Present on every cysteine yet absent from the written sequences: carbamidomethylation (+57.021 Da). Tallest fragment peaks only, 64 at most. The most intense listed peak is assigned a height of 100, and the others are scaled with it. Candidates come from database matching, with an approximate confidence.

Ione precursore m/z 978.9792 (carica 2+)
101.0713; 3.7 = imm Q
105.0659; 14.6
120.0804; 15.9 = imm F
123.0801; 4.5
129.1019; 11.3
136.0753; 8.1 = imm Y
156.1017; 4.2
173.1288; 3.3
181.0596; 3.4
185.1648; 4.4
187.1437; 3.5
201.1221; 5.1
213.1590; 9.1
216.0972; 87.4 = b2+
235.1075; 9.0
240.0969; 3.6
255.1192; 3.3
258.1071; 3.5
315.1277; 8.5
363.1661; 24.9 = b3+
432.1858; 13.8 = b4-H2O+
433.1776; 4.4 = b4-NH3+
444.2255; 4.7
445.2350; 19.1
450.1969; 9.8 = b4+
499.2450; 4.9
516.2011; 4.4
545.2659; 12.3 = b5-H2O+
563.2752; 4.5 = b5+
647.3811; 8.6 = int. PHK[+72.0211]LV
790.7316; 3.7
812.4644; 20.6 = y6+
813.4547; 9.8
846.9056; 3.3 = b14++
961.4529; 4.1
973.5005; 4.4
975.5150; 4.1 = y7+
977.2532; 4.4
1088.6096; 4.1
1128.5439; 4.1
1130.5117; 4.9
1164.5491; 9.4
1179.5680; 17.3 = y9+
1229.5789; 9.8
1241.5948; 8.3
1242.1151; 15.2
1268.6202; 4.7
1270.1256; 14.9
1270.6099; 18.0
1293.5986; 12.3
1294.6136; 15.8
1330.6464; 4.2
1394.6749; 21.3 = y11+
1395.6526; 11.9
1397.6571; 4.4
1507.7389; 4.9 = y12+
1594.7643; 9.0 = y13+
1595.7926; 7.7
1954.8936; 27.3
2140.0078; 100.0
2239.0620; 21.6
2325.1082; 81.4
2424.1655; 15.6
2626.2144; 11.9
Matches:
1) SQFSLTNGM[+15.9949]YPHK[+72.0211]LVF - 75%
2) none of these - 25%

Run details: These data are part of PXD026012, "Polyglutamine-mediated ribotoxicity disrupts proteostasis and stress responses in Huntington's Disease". Species in the dataset: Homo sapiens and Mus musculus. Sample details: method: HCD, Orbitrap MS/MS peak list (MaxQuant). Protein cleavage by trypsin. Fragment peaks have been charge-reduced to 1+ wherever their charge could be determined.